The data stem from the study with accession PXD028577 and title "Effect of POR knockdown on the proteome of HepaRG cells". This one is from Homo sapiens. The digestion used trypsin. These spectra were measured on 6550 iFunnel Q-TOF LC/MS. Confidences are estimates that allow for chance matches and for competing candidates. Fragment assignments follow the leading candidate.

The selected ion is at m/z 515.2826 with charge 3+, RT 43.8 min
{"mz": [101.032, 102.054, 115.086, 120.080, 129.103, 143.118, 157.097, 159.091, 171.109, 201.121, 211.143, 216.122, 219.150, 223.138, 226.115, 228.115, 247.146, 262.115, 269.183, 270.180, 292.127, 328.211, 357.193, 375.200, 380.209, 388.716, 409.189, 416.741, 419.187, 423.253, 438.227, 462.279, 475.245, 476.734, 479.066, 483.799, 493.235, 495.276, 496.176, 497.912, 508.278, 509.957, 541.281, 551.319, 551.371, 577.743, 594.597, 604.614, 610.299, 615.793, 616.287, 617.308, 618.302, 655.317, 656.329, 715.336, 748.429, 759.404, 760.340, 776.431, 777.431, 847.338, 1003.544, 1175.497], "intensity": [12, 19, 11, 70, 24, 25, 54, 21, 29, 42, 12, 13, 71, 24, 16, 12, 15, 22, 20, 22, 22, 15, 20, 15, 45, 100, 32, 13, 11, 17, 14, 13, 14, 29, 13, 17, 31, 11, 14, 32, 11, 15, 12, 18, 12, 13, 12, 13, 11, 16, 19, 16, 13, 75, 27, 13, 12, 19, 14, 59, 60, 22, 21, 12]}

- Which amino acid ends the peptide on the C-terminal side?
  Lysine (K).

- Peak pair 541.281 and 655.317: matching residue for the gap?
  gap=114.036; residue=asparagine (N); residue mass=114.043

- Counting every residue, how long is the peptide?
  12 residues in total.

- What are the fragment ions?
  * 438.227 = y3
* 551.319 = y4
* 776.431 = y6
* 388.716 = y6²⁺
* 1003.544 = y8
* 247.146 = b2
* 541.281 = b4
* 655.317 = b5
* 129.103 = y1-H2O
* 759.404 = y6-NH3
* 380.209 = y6-NH3²⁺
* 219.150 = a2
* 375.200 = int(FNI)
* 120.080 = immonium F
* 777.431 = y6 13C

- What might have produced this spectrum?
  - FVFFNIPQIQYK - very high, 99%

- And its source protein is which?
  Small ribosomal subunit protein mS25 (MRPS25, P82663), residues 47 to 58.

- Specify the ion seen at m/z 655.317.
  The peak at m/z 655.317 is b5: the first 5 residues (FVFFN), charge 1+.

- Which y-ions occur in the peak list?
  y3, y4, y6 and y8.

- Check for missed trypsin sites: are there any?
  None present.